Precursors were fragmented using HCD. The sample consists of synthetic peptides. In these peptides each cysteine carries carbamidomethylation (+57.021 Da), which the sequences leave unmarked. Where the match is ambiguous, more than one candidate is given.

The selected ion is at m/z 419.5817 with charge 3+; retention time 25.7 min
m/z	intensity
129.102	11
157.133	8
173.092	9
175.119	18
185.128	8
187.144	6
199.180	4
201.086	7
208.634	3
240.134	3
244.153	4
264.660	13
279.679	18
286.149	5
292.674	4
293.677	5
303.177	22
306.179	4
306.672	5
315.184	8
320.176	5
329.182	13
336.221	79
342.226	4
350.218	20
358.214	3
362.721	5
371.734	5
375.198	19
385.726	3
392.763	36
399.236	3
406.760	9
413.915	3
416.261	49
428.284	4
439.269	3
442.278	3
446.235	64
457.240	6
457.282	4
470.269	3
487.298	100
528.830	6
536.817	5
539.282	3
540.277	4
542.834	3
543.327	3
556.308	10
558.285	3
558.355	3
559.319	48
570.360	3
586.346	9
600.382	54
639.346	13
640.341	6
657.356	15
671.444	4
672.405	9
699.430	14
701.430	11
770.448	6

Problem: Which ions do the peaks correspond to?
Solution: 175.119 [y1 +R]; 303.177 [y2 +Q]; 416.261 [y3 +L]; 208.634 [y3²⁺]; 487.298 [y4 +A]; 244.153 [y4²⁺]; 600.382 [y5 +L]; 701.430 [y6 +T]; 528.830 [y9²⁺ +KQV]; 201.086 [b2 +AE]; 329.182 [b3 +K]; 457.240 [b4 +Q]; 556.308 [b5 +V]; 657.356 [b6 +T]; 385.726 [b7²⁺ +L]; 286.149 [y2-NH3]; 399.236 [y3-NH3]; 470.269 [y4-NH3]; 539.282 [b5-NH3]; 639.346 [b6-H2O]; 320.176 [b6-H2O²⁺]; 173.092 [a2]; 157.133 [int(LA-CO)]; 185.128 [int(LA)]

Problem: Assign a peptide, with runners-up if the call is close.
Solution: AEKQVTLALQR
Match confidence: confident, 99%

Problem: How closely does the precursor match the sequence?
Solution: The m/z calculates to 419.5822, so the error is -1.2 ppm.

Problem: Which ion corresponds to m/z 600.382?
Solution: The peak at m/z 600.382 belongs to y5, i.e. the last 5 residues (LALQR), charge 1+.

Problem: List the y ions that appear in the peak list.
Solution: y1, y2, y3, y4, y5, y6 and y9.

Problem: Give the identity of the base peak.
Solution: The peak at m/z 487.298 is assigned to y4, which represents the last 4 residues (ALQR), charge 1+.